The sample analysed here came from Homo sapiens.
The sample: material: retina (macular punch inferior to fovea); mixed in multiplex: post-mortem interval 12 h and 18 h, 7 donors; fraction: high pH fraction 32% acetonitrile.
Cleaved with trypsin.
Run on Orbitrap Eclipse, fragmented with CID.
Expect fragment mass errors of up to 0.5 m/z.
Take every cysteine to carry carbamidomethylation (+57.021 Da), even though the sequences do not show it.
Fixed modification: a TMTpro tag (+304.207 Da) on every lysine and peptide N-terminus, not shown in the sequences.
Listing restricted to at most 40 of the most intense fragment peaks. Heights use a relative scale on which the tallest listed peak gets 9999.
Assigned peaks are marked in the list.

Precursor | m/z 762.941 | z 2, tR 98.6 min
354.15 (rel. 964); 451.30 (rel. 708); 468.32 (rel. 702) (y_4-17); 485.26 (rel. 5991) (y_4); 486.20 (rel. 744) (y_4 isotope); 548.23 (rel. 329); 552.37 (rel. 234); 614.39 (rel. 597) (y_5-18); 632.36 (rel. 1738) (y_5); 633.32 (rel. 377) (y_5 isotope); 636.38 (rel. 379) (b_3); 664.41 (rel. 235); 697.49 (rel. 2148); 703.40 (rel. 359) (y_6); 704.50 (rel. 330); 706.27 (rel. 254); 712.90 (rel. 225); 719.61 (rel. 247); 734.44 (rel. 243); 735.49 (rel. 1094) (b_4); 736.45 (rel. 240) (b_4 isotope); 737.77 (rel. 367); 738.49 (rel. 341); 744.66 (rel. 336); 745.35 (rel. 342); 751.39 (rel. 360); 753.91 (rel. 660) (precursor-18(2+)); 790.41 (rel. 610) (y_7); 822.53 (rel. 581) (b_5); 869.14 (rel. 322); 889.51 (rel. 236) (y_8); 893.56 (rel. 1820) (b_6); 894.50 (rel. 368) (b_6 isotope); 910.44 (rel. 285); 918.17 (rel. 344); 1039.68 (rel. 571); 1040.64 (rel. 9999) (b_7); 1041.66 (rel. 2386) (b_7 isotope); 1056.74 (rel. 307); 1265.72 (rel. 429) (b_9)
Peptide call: ALFVSAFPQQL (confidence 0.99)
Modifications: only the fixed ones | Molecular formula: C67[13C]7H114N14[15N]2O18 | Monoisotopic mass: 1523.8673 Da | Share of listed intensity explained: 76% | Bond coverage: 6 of 10 | From protein: Sickle tail protein homolog (KIAA1217, Q5T5P2) | Order taken from the database: A1-F3, P8-Q9, Q10-L11